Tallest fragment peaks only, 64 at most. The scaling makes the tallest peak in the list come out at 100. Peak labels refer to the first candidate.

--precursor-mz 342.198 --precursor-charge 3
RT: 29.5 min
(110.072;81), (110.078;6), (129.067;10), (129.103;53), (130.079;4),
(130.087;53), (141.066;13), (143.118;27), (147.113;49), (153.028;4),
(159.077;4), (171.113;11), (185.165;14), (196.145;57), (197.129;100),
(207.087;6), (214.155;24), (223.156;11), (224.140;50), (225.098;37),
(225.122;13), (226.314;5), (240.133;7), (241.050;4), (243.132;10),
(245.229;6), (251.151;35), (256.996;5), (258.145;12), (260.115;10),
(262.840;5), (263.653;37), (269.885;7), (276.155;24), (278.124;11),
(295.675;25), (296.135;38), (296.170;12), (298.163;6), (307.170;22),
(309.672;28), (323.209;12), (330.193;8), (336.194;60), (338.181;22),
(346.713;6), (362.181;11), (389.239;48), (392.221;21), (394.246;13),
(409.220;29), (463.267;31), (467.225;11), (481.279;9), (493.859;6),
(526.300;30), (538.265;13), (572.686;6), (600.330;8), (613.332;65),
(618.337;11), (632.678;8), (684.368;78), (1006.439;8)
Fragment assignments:
* 147.113 = y1 +K
* 276.155 = y2 +E
* 389.239 = y3 +L
* 526.300 = y4 +H
* 263.653 = y4 2+
* 613.332 = y5 +S
* 307.170 = y5 2+
* 684.368 = y6 +A
* 392.221 = y7 2+ +V
* 129.103 = y1-H2O
* 130.087 = y1-NH3
* 258.145 = y2-H2O
* 298.163 = y5-H2O 2+
* 224.140 = b2-H2O
* 225.122 = b2-NH3
* 323.209 = b3-H2O
* 394.246 = b4-H2O
* 481.279 = b5-H2O
* 618.337 = b6-H2O
* 309.672 = b6-H2O 2+
* 214.155 = a2
* 336.194 = precursor-H2O 3+
* 141.066 = internal AS-H2O
* 143.118 = internal VA-CO
* 159.077 = internal AS
* 171.113 = internal VA
* 207.087 = internal SH-H2O
* 223.156 = internal HL-CO
* 225.098 = internal SH
* 243.132 = internal LE
* 251.151 = internal HL
* 278.124 = internal ASH-H2O
* 296.135 = internal ASH
* 338.181 = internal SHL
* 409.220 = internal ASHL
* 467.225 = internal SHLE
* 110.072 = Imm-H
Proposed peptide: QLVASHLEK
Reliability: near certain
Chemical formula: C45H77N13O14
Calculated monoisotopic mass: 1023.5713 Da
Matched intensity: 73%
Protein match: Dynactin subunit 2 (DCTN2, Q13561)
Residues the ladder does not order: Q1-L2

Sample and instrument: Species sampled: Homo sapiens. Peptides were fragmented with HCD.